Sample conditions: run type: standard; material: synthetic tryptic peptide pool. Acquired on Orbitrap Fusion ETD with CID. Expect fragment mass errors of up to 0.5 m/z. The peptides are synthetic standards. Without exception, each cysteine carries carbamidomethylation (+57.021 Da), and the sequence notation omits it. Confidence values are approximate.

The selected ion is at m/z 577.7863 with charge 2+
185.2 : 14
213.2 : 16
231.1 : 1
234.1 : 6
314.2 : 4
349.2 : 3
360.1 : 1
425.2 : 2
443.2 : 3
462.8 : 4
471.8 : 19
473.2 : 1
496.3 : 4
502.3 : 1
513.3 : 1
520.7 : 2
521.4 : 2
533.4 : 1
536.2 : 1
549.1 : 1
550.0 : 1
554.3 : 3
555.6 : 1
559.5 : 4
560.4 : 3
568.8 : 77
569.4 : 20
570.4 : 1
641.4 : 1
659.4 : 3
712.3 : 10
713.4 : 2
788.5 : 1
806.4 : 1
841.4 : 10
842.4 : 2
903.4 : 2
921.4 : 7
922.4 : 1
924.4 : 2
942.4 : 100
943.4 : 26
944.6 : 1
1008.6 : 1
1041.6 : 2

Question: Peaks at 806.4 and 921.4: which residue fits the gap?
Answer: Here the gap is 115.0, a match for aspartate (D) with its residue mass of 115.0.

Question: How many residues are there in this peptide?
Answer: It has 10 residues.

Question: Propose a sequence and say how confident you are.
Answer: LVTEESFDSK 99%

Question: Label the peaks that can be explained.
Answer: 942.4: y8, 568.8: precursor-H2O++, 943.4: y8 isotope, 471.8: y8++, 213.2: b2, 185.2: a2, 712.3: y6, 841.4: y7, 921.4: b8, 234.1: y2, 496.3: y4, 462.8: y8-H2O++, 314.2: b3, 554.3: b5-H2O, 443.2: b4, 659.4: b6, 349.2: y3, 903.4: b8-H2O, 842.4: y7 isotope, 521.4: y9++, 1041.6: y9, 425.2: b4-H2O, 713.4: y6 isotope, 806.4: b7, 641.4: b6-H2O, 922.4: b8 isotope

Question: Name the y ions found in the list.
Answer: y2, y3, y4, y6, y7, y8 and y9.

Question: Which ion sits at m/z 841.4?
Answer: Ion: y7. m/z: 841.4. Corresponds to the last 7 residues (EESFDSK), charge 1+.

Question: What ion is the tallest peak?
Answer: It is y8 at m/z 942.4: the last 8 residues (TEESFDSK), charge 1+.